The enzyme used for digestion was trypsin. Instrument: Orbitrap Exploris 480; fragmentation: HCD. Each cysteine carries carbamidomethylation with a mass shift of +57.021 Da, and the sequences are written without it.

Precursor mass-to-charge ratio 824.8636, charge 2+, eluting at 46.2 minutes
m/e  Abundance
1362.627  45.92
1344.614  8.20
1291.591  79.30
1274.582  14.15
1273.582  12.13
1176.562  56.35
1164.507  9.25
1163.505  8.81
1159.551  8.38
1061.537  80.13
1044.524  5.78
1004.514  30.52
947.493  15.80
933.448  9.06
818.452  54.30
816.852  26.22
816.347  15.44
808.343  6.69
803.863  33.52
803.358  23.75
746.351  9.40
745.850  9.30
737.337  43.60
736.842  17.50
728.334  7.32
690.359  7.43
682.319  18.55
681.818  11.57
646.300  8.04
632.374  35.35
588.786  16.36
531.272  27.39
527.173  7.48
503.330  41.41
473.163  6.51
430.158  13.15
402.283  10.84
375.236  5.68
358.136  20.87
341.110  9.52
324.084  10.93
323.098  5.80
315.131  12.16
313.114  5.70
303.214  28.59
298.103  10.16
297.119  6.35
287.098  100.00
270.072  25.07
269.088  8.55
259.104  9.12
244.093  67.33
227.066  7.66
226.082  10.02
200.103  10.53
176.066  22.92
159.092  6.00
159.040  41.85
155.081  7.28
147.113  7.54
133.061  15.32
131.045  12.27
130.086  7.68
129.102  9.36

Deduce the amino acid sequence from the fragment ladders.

In neutral form, the 2+ precursor at m/z 824.8636 has a mass of 1647.713 Da.

Here is the y series, read from the C-terminus and starting from water plus a proton (19.018):
y1 147.113: +128.095 = K
y2 303.214: +156.101 = R
y3 402.283: +99.069 = V
y4 503.330: +101.047 = T
y5 632.374: +129.044 = E
y6 818.452: +186.078 = W
y7 947.493: +129.041 = E
y8 1004.514: +57.021 = G
y9 1061.537: +57.023 = G
y10 1176.562: +115.025 = D
y11 1291.591: +115.029 = D
y12 1362.627: +71.036 = A
How far from the last y ion to MH+? 286.09 = a gap that this step does not resolve

b series from the N-terminal end, starting value H+ (1.007):
b1 159.040: +158.033 = D with the terminal +43.01
b2 287.098: +128.058 = Q
b3 358.136: +71.038 = A
b4 473.163: +115.027 = D

The match is (+43.01)-DQADDGGEWETVRK (calculated mass 1647.712 Da).

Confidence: 85%
What each peak is:
147.113,y1 +K
303.214,y2 +R
402.283,y3 +V
503.330,y4 +T
632.374,y5 +E
818.452,y6 +W
947.493,y7 +E
1004.514,y8 +G
1061.537,y9 +G
531.272,y9^2
1176.562,y10 +D
588.786,y10^2
1291.591,y11 +D
646.300,y11^2
1362.627,y12 +A
681.818,y12^2
745.850,y13^2 +Q
159.040,b1 +(+43.01)-D
287.098,b2 +Q
358.136,b3 +A
473.163,b4 +D
129.102,y1-H2O
130.086,y1-NH3
1273.582,y11-H2O
1344.614,y12-H2O
736.842,y13-H2O^2
737.337,y13-NH3^2
269.088,b2-H2O
270.072,b2-NH3
341.110,b3-NH3
131.045,a1
259.104,a2
816.347,p-NH3^2
200.103,QA internal
226.082,GGE-H2O internal
244.093,GGE internal
315.131,QAD internal
430.158,QADD internal
159.092,imm(W)
682.319,y12^2+i
746.351,y13^2+i
816.852,p-NH3^2+i
1274.582,y11-H2O+i